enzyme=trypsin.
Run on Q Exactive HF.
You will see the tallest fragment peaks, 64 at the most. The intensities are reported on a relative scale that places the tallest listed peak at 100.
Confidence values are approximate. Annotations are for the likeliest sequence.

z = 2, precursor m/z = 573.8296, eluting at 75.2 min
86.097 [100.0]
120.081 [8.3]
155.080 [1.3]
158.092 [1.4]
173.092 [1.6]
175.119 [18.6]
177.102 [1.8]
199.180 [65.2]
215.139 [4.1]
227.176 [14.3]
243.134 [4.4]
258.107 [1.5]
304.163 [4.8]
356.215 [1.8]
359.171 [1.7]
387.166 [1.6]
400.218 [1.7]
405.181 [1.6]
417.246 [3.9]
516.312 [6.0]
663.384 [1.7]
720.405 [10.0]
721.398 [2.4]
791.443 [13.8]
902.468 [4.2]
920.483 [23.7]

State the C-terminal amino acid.
Arginine (R)

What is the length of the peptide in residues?
Residues: 10.

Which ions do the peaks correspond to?
  86.097 imm(L/I)
  199.180 a(2)
  920.483 y(8)
  175.119 y(1)
  227.176 b(2)
  791.443 y(7)
  720.405 y(6)
  120.081 imm(F)
  516.312 y(4)
  304.163 y(2)
  243.134 int. IE
  902.468 y(8)-18
  215.139 int. IE-28
  417.246 y(3)
  356.215 b(3)
  400.218 y(3)-17
  663.384 y(5)
  258.107 int. EAG
  158.092 y(1)-17

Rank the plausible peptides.
1. LIEAGFVLER [near certain]

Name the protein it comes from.
Glutamine synthetase (glnA, A0A2T7W6B0, Microbacterium testaceum), residues 202 to 211 (other genes whose proteins hold it: 1).